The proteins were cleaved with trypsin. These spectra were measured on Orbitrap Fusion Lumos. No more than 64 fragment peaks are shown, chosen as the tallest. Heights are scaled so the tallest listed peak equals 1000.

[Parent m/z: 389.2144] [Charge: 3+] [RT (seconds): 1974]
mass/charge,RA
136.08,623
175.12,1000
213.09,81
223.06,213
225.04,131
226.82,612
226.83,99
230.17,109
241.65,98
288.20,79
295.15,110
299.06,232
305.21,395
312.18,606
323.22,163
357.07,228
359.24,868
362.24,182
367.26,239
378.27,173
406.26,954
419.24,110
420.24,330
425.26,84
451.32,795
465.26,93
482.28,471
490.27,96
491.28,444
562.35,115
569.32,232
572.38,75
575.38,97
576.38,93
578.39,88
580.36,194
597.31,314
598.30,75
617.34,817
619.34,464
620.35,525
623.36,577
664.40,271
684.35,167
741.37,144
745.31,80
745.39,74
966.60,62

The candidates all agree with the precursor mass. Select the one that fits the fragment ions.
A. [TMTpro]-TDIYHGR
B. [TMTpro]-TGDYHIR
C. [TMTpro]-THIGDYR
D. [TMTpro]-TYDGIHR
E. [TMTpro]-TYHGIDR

D, that is, [TMTpro]-TYDGIHR.

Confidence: confident
Ions assigned: {"y1": 175.12, "y2": 312.18, "y3": 425.26, "y4": 482.28, "y4++": 241.65, "y5": 597.31, "b1": 406.26, "b2": 569.32, "b3": 684.35, "b4": 741.37, "y2-NH3": 295.15, "y4-NH3": 465.26, "a1": 378.27, "immonium Y": 136.08, "cleaved tag": 305.21}